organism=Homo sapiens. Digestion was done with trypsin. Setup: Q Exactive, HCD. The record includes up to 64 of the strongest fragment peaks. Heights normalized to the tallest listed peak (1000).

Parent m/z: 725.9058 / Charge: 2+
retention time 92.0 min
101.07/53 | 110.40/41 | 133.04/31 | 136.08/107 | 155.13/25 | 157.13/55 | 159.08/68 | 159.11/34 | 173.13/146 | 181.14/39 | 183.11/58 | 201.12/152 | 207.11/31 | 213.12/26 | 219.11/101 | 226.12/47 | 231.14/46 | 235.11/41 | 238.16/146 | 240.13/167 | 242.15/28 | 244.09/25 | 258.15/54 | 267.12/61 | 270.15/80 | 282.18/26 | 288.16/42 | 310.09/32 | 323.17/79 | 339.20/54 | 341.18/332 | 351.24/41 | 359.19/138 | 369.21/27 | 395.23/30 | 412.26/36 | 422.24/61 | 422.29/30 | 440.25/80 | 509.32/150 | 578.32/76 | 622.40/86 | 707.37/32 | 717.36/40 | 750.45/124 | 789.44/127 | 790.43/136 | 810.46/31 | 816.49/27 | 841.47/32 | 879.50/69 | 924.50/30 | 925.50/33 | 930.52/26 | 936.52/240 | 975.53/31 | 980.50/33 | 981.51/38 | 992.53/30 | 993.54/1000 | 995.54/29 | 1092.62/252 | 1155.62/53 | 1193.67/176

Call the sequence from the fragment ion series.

Charge 2+ and m/z 725.9058 put the neutral mass of the precursor at 1449.797 Da.

y-ion series, C-terminus onward, starting at 19.018 (water plus a proton):
y1 181.14: +162.12 = R(+6.02)
y2 238.16: +57.02 = G
y3 351.24: +113.08 = L/I
y4 422.29: +71.05 = A
y5 509.32: +87.03 = S
y6 622.40: +113.08 = L/I
y7 750.45: +128.05 = Q
y8 879.50: +129.05 = E
y9 936.52: +57.02 = G
y10 993.54: +57.02 = G
y11 1092.62: +99.08 = V
y12 1193.67: +101.05 = T
Remainder from the last y ion to MH+: 257.13 = a mass that would fit A + W, or E + K, or R + T

b-ion series, N-terminus onward, starting at 1.007 (a proton):
b2 159.08: +158.07 = a mass that would fit A + S, or G + T
b3 258.15: +99.07 = V
b4 359.19: +101.04 = T

These singly charged ions give only part of the sequence: [158.07 Da]VTVGGEQLSALGR[Label:13C(6)]. Read L as L or I.

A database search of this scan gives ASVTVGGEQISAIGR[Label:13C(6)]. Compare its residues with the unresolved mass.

The gap of 158.07 is AS, calculated 158.069.
Whole peptide: calculated 1449.788 Da, measured 1449.797.

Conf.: 99%
Explained peaks:
y10: 993.54
b4-H2O: 341.18
y11: 1092.62
y9: 936.52
y12: 1193.67
b3-H2O: 240.13
int VT: 201.12
y5: 509.32
int VT-CO: 173.13
y2: 238.16
b4: 359.19
y7: 750.45
y6: 622.40
y8(2+): 440.25
int SVT-H2O: 270.15
y8: 879.50
b2: 159.08
int VT-H2O: 183.11
b3: 258.15
immonium Q: 101.07
int SVT: 288.16
y3: 351.24
y1: 181.14
b10-H2O iso1: 925.50
y10-H2O: 975.53
y4: 422.29
b10-H2O: 924.50
int QI: 242.15
int GGE: 244.09